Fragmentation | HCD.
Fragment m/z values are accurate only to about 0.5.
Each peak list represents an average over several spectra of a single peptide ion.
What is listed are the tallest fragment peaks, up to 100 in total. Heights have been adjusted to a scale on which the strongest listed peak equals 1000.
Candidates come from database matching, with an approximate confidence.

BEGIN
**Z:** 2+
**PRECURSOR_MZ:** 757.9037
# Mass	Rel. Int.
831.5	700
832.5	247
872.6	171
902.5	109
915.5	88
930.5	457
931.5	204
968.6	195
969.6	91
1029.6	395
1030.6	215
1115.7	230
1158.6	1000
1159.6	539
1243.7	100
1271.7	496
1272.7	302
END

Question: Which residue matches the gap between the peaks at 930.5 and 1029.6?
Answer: The match is valine (V): gap 99.1, residue mass 99.1.

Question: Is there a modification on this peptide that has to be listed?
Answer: No reportable modification.

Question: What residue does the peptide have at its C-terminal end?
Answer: Lysine, K.

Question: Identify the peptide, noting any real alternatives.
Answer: AGDGVFHFVVEIPK
How sure: 99%

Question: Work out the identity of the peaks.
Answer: y7 at 831.5, y7 isotope at 832.5, a9 at 902.5, b9 at 930.5, b9 isotope at 931.5, y8 at 968.6, y8 isotope at 969.6, b10 at 1029.6, b10 isotope at 1030.6, y9 at 1115.7, b11 at 1158.6, b11 isotope at 1159.6, a12 at 1243.7, y11 or b12 at 1271.7

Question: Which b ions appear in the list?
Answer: b9, b10 and b11.

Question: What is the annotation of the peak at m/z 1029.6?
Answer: m/z 1029.6 = b10; the first 10 residues (AGDGVFHFVV), charge 1+.

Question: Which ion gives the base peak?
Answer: Peak at m/z 1158.6, assigned b11: the first 11 residues (AGDGVFHFVVE), charge 1+.